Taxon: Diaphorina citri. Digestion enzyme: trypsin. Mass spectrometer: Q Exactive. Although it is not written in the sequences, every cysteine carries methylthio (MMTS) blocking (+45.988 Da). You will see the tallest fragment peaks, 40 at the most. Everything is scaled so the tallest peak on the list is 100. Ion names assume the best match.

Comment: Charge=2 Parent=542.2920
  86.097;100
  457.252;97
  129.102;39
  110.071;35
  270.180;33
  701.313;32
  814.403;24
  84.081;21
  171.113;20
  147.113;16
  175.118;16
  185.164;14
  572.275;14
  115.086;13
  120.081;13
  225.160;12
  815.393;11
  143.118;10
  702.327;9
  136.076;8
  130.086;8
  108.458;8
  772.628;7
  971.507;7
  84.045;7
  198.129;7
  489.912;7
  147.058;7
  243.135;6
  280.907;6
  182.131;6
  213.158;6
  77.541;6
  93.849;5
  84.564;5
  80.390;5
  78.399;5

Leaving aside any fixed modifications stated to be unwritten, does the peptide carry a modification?
Modifications to report: none.

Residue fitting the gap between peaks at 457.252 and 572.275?
The interval measures 115.023 and matches aspartate (D), residue mass 115.027.

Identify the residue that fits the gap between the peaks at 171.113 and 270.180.
The gap is 99.067, which matches valine (V), residue mass 99.068.

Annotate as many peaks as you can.
ion	m/z
Imm-E-H2O	84.045
Imm-L/I	86.097
a2+	143.118
b2+	171.113
y1+	175.118
int(VI-CO)	185.164
int(VI)	213.158
int(IE)	243.135
b3+	270.180
y4+	457.252
y5+	572.275
y6+	701.313
y7+	814.403

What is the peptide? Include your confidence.
LGVIEDPANR [99%]

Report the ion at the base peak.
It is Imm-L/I at m/z 86.097: the immonium ion of leucine or isoleucine.

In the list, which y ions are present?
y1, y4, y5, y6 and y7.